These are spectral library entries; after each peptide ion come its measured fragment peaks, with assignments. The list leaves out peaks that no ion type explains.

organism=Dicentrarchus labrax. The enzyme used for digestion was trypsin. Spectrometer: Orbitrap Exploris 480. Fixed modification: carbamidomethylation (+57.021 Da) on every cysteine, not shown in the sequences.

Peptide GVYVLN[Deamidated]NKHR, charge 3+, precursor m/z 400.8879
129.102   100 <a2>; 136.076   65 <immonium Y>; 157.097   12 <b2>; 158.092   8 <y1-NH3>; 175.119   32 <y1>; 185.165   8 <VL-CO internal>; 213.161   2 <VL internal>; 235.144   43 <VY-CO internal>; 263.139   18 <VY internal>; 277.662   9 <y4++>
312.178   6 <y2>; 320.162   2 <b3>; 335.176   12 <y5++>; 391.718   28 <y6++>; 440.272   4 <y3>; 441.251   7 <y7++>; 522.783   7 <y8++>; 554.316   15 <y4>; 652.322   3 <y5-NH3>; 669.344   31 <y5>
782.428   34 <y6>; 881.492   2 <y7>
Estimated probability: 99%